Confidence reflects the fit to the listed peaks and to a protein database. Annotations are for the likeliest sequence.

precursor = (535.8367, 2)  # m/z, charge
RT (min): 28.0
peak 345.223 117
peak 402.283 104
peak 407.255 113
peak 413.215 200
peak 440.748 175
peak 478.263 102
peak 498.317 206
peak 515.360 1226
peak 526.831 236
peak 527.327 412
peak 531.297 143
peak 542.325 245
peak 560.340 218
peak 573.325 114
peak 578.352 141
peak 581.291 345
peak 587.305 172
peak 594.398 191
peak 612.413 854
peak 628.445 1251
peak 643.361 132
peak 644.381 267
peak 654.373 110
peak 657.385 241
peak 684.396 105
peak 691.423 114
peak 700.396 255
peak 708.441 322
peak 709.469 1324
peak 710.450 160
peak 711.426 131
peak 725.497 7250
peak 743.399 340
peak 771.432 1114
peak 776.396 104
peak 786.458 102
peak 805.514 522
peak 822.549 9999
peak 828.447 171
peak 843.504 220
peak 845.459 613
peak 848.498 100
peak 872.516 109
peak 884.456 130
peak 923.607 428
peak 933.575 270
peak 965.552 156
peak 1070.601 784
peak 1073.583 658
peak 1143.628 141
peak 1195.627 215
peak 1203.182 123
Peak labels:
407.255	internal-PPIV
515.360	y4
526.831	p-H2O++
527.327	p-NH3++
594.398	internal-PIVKR
628.445	y5
725.497	y6
822.549	y7
Candidate sequences:
1. FTPPIVKRL - 99%
Modifications: none
Calculated monoisotopic mass: 1069.6648 Da
Mass error: -5.6 ppm
Share of listed intensity explained: 62%
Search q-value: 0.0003
Order not fixed by the main ion series: F1-T2, V6-L9

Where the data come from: The specimen is from Homo sapiens. Sample conditions: material: pleural effusion cells; clinical group: epithelioid malignant pleural mesothelioma; extract: HLA class I peptides (W6/32 immunoprecipitation). The peptides went into the measurement without being digested by a protease. Instrument for these spectra: Bruker Daltonics timsTOF series.